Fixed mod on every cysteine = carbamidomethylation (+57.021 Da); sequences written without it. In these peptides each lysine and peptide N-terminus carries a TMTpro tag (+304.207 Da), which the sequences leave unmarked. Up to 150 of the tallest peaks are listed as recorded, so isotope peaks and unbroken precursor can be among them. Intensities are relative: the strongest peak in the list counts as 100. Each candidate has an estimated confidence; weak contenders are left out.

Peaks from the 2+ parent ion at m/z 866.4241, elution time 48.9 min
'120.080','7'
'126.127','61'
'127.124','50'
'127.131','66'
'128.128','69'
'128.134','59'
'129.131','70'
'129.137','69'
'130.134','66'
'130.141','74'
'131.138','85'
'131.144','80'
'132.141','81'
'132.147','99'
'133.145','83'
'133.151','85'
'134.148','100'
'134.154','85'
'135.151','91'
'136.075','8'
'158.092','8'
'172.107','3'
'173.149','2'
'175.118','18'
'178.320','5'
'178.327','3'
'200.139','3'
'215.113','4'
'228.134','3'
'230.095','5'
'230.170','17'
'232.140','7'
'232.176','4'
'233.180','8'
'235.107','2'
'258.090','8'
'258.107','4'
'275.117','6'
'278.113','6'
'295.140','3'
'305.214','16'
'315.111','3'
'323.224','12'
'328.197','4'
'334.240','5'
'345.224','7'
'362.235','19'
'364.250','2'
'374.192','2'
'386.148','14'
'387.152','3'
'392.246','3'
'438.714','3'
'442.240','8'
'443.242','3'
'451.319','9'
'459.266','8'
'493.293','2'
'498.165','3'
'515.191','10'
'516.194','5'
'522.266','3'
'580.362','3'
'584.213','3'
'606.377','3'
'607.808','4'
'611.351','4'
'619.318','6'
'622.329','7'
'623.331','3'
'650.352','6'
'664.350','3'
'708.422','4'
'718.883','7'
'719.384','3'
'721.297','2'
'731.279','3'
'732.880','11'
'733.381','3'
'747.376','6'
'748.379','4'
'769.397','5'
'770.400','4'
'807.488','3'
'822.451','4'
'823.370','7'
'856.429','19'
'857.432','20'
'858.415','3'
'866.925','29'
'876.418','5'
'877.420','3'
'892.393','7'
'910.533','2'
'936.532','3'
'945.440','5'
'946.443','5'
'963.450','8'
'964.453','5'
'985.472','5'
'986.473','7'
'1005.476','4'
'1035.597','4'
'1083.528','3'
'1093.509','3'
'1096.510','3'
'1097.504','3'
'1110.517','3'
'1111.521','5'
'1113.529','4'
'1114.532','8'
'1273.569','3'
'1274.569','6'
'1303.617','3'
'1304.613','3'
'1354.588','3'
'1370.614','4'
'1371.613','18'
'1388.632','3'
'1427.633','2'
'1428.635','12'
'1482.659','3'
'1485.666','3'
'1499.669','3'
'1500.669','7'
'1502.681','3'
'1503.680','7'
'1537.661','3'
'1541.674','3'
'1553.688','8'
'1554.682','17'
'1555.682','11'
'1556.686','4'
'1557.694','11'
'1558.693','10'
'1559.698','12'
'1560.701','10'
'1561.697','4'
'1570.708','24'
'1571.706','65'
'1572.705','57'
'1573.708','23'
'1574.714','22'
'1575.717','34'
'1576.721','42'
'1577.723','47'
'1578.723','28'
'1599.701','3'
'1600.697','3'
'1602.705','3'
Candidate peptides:
1) GPCQESFYNLGR (firm)
Modified residues: only the fixed ones | Formula: C69[13C]7H115N19[15N]2O23S | Backbone bonds with an ion: 10 of 11 | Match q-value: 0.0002 | Source protein: General transcription factor 3C polypeptide 3 (GTF3C3, Q9Y5Q9) | Species: Homo sapiens | Measured neutral mass: 1730.834 Da | Order not shown by the fragments: P2-C3
Interpreted peaks: 120.080 [imm(F)]; 126.127 [reporter]; 127.124 [reporter]; 127.131 [reporter]; 128.128 [reporter]; 128.134 [reporter]; 129.131 [reporter]; 129.137 [reporter]; 130.134 [reporter]; 130.141 [reporter]; 131.138 [reporter]; 131.144 [reporter]; 132.141 [reporter]; 132.147 [reporter]; 133.145 [reporter]; 133.151 [reporter]; 134.148 [reporter]; 134.154 [reporter]; 135.151 [reporter]; 136.075 [imm(Y)]; 158.092 [y1-NH3]; 175.118 [y1]; 215.113 [y2-NH3]; 232.140 [y2]; 305.214 [tag ion]; 328.197 [y3-NH3]; 334.240 [a1]; 345.224 [y3]; 362.235 [b1]; 386.148 [int(PCQ)]; 387.152 [int(PCQ) isotope]; 442.240 [y4-NH3]; 443.242 [y4-NH3 isotope]; 459.266 [y4]; 515.191 [int(PCQE)]; 516.194 [int(PCQE) isotope]; 619.318 [b3]; 622.329 [y5]; 623.331 [y5 isotope]; 719.384 [a4]; 747.376 [b4]; 748.379 [b4 isotope]; 769.397 [y6]; 770.400 [y6 isotope]; 856.429 [y7]; 857.432 [y7 isotope]; 858.415 [b5-H2O]; 876.418 [b5]; 877.420 [b5 isotope]; 945.440 [b6-H2O]; 946.443 [b6-H2O isotope]; 963.450 [b6]; 964.453 [b6 isotope]; 985.472 [y8]; 1096.510 [y9-NH3]; 1097.504 [y9-NH3 isotope]; 1110.517 [b7]; 1113.529 [y9]; 1273.569 [b8]; 1370.614 [y11]

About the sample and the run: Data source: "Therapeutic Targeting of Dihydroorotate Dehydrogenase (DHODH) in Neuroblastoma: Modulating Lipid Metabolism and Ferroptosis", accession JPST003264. Origin (species): Homo sapiens. Sample details: strain: SK-N-BE(2)C; material: cells; medium: DMEM with 10% fetal bovine serum; mixed conditions: Regorafenib vs DMSO vehicle, DHODH shRNA knockdown vs LacZ control; fraction: fraction 7. Digestion protease: trypsin. Peptides were fragmented with HCD and the spectra were recorded on Orbitrap Fusion Lumos.